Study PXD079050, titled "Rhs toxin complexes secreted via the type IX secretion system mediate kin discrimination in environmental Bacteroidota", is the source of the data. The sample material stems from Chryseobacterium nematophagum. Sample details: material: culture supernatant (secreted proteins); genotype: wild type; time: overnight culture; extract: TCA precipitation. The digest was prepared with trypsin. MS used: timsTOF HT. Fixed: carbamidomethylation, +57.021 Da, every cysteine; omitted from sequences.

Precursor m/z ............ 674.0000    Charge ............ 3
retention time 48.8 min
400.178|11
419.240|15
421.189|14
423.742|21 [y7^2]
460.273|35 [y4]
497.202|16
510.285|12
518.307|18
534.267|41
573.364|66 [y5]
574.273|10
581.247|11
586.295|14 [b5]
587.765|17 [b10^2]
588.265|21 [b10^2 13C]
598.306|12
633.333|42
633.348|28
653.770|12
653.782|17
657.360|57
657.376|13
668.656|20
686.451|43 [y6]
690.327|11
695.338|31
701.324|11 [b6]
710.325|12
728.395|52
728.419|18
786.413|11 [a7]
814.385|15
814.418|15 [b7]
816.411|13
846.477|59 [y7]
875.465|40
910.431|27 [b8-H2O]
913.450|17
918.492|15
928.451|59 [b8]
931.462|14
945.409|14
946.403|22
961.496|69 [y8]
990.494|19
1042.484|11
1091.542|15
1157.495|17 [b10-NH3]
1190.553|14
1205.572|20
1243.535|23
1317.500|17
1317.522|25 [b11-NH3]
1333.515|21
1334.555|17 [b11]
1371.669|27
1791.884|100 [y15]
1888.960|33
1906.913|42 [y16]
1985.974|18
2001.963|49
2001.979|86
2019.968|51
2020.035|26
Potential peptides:
1) LDNSRDLNMDCIIAEIK: confident, 99%
Chemical formula: C83H142N24O30S2
Theoretical neutral mass: 2018.9765 Da
Explained intensity: 39%
Bond coverage: 11 of 16
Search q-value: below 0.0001
Measured neutral mass: 2018.978 Da